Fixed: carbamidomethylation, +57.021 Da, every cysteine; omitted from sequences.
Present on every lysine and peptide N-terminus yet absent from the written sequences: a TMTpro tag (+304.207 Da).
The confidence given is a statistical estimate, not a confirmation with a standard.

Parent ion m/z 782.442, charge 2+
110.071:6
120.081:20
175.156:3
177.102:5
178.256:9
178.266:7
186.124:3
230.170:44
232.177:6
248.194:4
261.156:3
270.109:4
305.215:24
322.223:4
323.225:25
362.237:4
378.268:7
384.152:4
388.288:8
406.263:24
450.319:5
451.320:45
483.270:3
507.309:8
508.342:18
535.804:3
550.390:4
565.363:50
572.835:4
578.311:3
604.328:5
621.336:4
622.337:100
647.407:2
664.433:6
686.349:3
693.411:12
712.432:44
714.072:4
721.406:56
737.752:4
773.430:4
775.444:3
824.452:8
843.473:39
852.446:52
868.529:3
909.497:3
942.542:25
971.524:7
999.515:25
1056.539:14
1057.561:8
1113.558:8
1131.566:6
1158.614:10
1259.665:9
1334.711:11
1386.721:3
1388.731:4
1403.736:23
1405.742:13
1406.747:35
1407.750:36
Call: TTDVMFGGK - firm, 99%
Molecular formula: C57[13C]14H116N12[15N]4O20S; Calculated monoisotopic mass: 1562.8624 Da; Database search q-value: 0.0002; Protein: S-adenosylhomocysteine hydrolase-like protein 1 (Ahcyl1, Q80SW1); Species: Mus musculus; Observed mass: 1562.869 Da; Order taken from the database: none
Assigned peaks: 451.320 = y1, 508.342 = y2, 565.363 = y3, 712.432 = y4, 843.473 = y5, 942.542 = y6, 1057.561 = y7, 1158.614 = y8, 406.263 = b1, 507.309 = b2, 622.337 = b3, 721.406 = b4, 852.446 = b5, 999.515 = b6, 1056.539 = b7, 1113.558 = b8, 604.328 = b3-H2O, 378.268 = a1, 693.411 = a4, 824.452 = a5, 971.524 = a6, 773.430 = parent-H2O²⁺, 120.081 = immonium F, 305.215 = cleaved tag

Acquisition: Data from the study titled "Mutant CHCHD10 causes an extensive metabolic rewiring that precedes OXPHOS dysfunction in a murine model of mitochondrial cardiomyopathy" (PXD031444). Sampled organism(s): Mus musculus. Conditions of this sample: material: heart. Protein cleavage by trypsin. The instrument was Orbitrap Fusion Lumos, and the fragmentation method was HCD.